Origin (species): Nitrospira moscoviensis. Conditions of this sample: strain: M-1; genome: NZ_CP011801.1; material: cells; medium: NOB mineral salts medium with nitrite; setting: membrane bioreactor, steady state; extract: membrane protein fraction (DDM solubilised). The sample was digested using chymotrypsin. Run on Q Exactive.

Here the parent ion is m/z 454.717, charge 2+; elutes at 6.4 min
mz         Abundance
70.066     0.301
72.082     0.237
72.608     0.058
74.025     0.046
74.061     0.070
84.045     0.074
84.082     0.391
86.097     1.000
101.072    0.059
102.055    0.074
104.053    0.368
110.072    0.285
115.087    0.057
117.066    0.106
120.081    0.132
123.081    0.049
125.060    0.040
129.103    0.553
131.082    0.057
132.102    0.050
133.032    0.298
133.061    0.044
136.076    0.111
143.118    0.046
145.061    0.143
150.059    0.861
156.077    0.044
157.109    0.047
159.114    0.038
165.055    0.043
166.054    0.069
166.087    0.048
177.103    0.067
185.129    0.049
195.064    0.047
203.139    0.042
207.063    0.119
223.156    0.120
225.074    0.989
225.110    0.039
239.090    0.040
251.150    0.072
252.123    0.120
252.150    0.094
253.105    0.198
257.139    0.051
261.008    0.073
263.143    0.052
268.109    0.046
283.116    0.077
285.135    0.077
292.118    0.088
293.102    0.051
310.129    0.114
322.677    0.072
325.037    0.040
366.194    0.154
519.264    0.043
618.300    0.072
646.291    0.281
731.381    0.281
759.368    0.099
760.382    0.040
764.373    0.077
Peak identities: 86.097 -> immonium L/I, 104.053 -> immonium M, 117.066 -> a2, 145.061 -> b2, 150.059 -> y1, 263.143 -> y2, 618.300 -> a8, 646.291 -> b8, 764.373 -> y8
Top candidate: SGGGRSSGLM - tentative, 50% or another sequence or form - tentative, 50%
Neutral mass: 907.419 Da